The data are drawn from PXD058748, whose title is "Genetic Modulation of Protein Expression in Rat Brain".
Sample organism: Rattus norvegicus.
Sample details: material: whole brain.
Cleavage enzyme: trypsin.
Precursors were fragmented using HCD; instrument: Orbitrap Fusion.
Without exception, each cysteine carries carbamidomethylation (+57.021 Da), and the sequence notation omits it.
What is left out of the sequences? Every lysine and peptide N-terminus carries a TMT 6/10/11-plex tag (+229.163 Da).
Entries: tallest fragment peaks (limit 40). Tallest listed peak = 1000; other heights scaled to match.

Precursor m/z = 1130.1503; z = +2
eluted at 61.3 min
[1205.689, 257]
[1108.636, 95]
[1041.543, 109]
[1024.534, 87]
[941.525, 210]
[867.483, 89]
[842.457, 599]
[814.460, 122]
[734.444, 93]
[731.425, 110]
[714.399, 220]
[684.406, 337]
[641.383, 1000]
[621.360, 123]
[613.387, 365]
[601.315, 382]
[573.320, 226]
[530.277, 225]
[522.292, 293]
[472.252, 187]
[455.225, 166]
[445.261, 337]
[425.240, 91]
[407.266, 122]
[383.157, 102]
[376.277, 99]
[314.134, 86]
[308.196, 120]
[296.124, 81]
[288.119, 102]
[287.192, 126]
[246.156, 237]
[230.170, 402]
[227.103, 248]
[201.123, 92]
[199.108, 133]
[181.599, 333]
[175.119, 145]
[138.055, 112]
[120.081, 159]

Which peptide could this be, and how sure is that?
GGEGALQVLPPLVDVIPEAR
How sure: 99%

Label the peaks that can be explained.
175.119: y1; 199.108: internal PE-CO; 227.103: internal PE; 230.170: tag ion; 246.156: y2; 287.192: b1; 308.196: internal LPP; 407.266: internal VLPP; 425.240: internal PLVD; 445.261: a3; 455.225: y4-NH3; 472.252: y4; 522.292: internal PPLVD; 530.277: b4; 573.320: a5; 601.315: b5; 621.360: internal PPLVDV; 684.406: y6; 714.399: b6; 814.460: a7; 842.457: b7; 941.525: b8; 1108.636: y10; 1205.689: y11

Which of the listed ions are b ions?
b1, b4, b5, b6, b7 and b8.